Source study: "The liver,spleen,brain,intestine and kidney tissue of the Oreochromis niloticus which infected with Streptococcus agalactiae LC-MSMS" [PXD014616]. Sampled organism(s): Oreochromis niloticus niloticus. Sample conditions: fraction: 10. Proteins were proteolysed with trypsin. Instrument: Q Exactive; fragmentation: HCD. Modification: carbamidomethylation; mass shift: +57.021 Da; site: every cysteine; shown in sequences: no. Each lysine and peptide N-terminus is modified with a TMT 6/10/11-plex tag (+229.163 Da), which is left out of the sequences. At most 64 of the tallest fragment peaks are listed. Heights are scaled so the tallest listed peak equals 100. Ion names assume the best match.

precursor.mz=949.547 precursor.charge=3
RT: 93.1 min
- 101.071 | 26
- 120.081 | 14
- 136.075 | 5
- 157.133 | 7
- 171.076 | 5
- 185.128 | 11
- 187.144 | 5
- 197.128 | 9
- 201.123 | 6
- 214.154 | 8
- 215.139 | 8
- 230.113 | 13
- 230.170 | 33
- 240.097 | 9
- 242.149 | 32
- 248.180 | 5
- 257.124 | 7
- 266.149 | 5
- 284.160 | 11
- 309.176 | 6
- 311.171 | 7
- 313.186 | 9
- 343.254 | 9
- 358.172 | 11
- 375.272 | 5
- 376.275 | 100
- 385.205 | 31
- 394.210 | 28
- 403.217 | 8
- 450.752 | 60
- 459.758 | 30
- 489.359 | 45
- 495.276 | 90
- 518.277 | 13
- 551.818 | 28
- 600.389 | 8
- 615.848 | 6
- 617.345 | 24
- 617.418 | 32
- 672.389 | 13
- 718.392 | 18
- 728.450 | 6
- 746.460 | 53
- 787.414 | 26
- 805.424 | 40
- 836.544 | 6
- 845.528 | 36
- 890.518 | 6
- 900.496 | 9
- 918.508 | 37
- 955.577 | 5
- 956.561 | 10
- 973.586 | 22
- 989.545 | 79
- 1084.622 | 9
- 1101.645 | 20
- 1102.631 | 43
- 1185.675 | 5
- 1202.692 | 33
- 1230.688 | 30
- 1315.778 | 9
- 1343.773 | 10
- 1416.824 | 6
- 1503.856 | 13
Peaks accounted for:
m/z 376.275: y1 +K
m/z 489.359: y2 +L
m/z 617.418: y3 +Q
m/z 746.460: y4 +E
m/z 845.528: y5 +V
m/z 973.586: y6 +Q
m/z 1101.645: y7 +Q
m/z 1202.692: y8 +T
m/z 1315.778: y9 +L
m/z 1416.824: y10 +T
m/z 1503.856: y11 +S
m/z 518.277: b3 +SNS
m/z 617.345: b4 +V
m/z 718.392: b5 +T
m/z 805.424: b6 +S
m/z 918.508: b7 +L
m/z 989.545: b8 +A
m/z 1102.631: b9 +L
m/z 1230.688: b10 +Q
m/z 1343.773: b11 +I
m/z 600.389: y3-NH3
m/z 728.450: y4-H2O
m/z 955.577: y6-H2O
m/z 956.561: y6-NH3
m/z 1185.675: y8-NH3
m/z 787.414: b6-H2O
m/z 900.496: b7-H2O
m/z 1084.622: b9-H2O
m/z 890.518: a7
m/z 157.133: int LA-CO
m/z 185.128: int LA
m/z 187.144: int TL-CO
m/z 197.128: int TL-H2O
m/z 201.123: int VT
m/z 214.154: int LQ-CO
m/z 215.139: int TL
m/z 230.113: int TQ
m/z 242.149: int LQ
m/z 257.124: int QQ
m/z 313.186: int ALQ
m/z 358.172: int TQQ
m/z 403.217: int STLT
m/z 101.071: imm. Q
m/z 230.170: intact tag
Peptide: SNSVTSLALQISTLTQQVEQLK (0.99)
Mods: only the fixed ones | Calculated monoisotopic mass: 2845.6166 Da | Explained intensity: 72% | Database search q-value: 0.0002